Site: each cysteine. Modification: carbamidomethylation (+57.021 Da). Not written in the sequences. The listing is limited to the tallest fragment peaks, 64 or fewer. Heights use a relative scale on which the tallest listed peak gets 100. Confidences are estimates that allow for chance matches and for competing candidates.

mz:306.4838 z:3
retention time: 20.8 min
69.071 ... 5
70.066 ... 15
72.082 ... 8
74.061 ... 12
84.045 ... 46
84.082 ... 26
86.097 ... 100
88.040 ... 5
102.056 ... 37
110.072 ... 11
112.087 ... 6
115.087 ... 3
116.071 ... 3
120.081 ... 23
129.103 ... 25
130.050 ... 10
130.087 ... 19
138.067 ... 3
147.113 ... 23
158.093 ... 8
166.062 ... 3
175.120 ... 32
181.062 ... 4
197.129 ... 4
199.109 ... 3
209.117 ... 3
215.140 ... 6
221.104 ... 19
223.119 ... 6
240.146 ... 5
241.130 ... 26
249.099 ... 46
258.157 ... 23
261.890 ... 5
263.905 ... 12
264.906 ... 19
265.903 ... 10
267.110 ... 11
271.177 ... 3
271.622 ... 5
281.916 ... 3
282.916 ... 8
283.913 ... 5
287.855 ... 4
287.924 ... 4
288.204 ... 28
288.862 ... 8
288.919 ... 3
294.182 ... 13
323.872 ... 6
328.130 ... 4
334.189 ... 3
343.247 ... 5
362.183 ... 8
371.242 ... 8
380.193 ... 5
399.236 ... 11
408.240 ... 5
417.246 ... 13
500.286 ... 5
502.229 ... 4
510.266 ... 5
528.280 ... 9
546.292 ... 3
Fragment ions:
147.113  y1
74.061  y1++
294.182  y2
267.110  b2
380.193  b3
129.103  y1-H2O
130.087  y1-NH3
249.099  b2-H2O
362.183  b3-H2O
102.056  a1
84.045  E-H2O immonium
84.082  K-NH3 immonium
86.097  L/I immonium
88.040  D immonium
110.072  H immonium
120.081  F immonium
Candidate: EHIEDFK 85%; other 15%
Molecular formula: C41H60N10O14 | Precursor error: +0.6 ppm | Intensity explained: 51% | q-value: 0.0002
Probably co-isolated: TRLEEIR [z=3] - y1 175.120, b2 258.157, y2 288.204, b3 371.242, y3 417.246, b4 500.286, y4 546.292

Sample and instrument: The sample was taken from Homo sapiens. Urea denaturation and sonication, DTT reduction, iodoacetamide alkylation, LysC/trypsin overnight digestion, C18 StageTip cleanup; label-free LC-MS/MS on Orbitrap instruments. Recorded for this sample: time: 1 h; method: label-free. Proteins were cut into peptides with trypsin. Fragmentation was done with HCD.